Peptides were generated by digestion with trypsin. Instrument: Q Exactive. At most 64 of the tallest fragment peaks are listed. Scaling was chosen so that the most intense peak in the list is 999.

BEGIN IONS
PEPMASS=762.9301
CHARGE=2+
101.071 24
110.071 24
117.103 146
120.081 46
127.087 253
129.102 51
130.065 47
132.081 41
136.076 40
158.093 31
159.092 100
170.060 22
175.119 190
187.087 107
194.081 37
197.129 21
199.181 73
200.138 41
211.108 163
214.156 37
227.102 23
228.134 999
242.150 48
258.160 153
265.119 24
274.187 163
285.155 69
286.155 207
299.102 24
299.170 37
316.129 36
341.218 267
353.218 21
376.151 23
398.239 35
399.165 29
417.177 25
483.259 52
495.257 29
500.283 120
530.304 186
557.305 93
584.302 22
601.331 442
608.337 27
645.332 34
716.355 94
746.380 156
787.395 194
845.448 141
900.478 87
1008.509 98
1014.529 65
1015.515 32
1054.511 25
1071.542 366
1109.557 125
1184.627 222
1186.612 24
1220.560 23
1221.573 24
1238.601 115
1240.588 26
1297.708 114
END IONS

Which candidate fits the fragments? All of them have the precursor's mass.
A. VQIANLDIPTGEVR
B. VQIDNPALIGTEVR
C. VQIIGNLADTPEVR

C = VQIIGNLADTPEVR. Match counts for b and y ions: 8 for A, 6 for B and 13 for C.

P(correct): 90%
Interpreted peaks: 101.071 (immonium Q); 158.093 (y1-17); 175.119 (y1); 200.138 (a2); 211.108 (b2-17); 214.156 (QI-28 internal); 227.102 (PE internal); 228.134 (b2); 242.150 (QI internal); 274.187 (y2); 285.155 (IGN internal); 299.170 (NLA internal); 341.218 (b3); 398.239 (IIGN internal); 483.259 (y4-17); 500.283 (y4); 584.302 (y5-17); 601.331 (y5); 608.337 (b6-17); 716.355 (y6); 787.395 (y7); 900.478 (y8); 1014.529 (y9); 1054.511 (y10-17); 1071.542 (y10); 1184.627 (y11); 1297.708 (y12)